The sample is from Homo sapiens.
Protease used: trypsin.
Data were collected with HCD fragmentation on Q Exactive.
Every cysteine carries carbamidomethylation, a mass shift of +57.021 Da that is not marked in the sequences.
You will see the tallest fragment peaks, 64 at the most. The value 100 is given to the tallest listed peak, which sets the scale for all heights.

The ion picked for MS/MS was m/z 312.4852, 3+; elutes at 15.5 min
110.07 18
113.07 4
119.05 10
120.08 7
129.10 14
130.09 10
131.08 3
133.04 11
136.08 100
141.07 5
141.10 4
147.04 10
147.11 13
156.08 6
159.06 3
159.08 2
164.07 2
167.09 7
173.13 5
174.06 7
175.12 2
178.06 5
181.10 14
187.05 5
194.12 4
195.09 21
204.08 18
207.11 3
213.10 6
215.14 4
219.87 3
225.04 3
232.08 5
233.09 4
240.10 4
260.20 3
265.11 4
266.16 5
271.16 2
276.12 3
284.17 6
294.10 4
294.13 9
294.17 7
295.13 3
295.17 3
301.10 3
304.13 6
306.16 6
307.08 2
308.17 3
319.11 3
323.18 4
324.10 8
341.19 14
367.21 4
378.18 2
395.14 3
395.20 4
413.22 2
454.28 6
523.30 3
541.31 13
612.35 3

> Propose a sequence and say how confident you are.
YCASLGHK, near certain

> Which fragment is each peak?
147.11 y1 +K | 284.17 y2 +H | 341.19 y3 +G | 454.28 y4 +L | 541.31 y5 +S | 271.16 y5++ | 612.35 y6 +A | 324.10 b2 +YC | 395.14 b3 +A | 129.10 y1-H2O | 130.09 y1-NH3 | 266.16 y2-H2O | 323.18 y3-H2O | 523.30 y5-H2O | 378.18 y7-NH3++ | 131.08 int. AS-CO | 141.07 int. AS-H2O | 159.08 int. AS | 167.09 int. GH-CO | 195.09 int. GH | 204.08 int. CA-CO | 232.08 int. CA | 301.10 int. CAS-H2O | 308.17 int. LGH | 319.11 int. CAS | 395.20 int. SLGH | 110.07 H immonium | 133.04 C(cam) immonium | 136.08 Y immonium

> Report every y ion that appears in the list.
y1, y2, y3, y4, y5 and y6.

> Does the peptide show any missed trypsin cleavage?
No missed sites.

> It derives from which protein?
Histone-lysine N-methyltransferase SETD7 (SETD7, Q8WTS6), residues 287 to 294.